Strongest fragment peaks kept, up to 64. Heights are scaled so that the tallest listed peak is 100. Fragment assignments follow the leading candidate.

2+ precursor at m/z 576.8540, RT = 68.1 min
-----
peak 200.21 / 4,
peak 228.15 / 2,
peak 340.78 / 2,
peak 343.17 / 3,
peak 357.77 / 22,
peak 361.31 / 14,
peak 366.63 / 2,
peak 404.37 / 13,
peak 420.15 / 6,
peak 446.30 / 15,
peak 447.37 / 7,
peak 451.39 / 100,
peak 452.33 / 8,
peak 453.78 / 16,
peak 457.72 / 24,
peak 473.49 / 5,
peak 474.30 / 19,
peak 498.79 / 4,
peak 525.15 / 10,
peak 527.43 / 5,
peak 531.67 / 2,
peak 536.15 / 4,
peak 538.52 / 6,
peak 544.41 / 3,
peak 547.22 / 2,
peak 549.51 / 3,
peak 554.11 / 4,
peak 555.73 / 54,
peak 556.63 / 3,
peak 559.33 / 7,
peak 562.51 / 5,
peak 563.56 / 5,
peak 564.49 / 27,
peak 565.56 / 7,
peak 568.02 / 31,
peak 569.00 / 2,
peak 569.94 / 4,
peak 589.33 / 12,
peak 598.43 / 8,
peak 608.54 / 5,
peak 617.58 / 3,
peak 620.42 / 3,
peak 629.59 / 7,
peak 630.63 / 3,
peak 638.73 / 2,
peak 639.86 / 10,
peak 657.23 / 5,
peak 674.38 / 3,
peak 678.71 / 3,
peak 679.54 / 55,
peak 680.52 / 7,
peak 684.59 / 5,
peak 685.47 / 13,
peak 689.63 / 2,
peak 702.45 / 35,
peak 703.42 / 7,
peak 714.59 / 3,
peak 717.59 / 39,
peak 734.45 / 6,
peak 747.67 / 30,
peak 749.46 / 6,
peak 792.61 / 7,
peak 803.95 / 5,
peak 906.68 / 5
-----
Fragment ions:
m/z 451.39: y1
m/z 564.49: y2
m/z 679.54: y3
m/z 792.61: y4
m/z 906.68: y5
m/z 453.78: y5²⁺
m/z 527.43: y6²⁺
m/z 361.31: b3
m/z 474.30: b4
m/z 589.33: b5
m/z 702.45: b6
m/z 343.17: b3-H2O
m/z 685.47: b6-NH3
m/z 446.30: a4
m/z 568.02: prec-H2O²⁺
m/z 452.33: y1 M+1
m/z 565.56: y2 M+1
m/z 680.52: y3 M+1
m/z 703.42: b6 M+1
Putative peptide: VFNIDLK[+304.2071]
How sure: almost certain
Modifications: a TMTpro tag on K7 | Calculated mass: 1151.6875 Da | Precursor mass error: +5.2 ppm | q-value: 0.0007 | Protein: Gamma-interferon-inducible protein 16 (IFI16, Q16666) | Protein's organism: Homo sapiens | Neutral mass: 1151.693 Da | Order not shown by the fragments: none

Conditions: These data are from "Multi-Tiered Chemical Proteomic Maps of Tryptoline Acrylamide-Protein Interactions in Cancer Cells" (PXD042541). The sample under study is from Homo sapiens. Recorded for this sample: strain: Ramos; material: cells. Proteins were proteolysed with trypsin. Tandem mass spectra were obtained by CID. Low-resolution MS/MS; allow 0.5 m/z on fragment masses.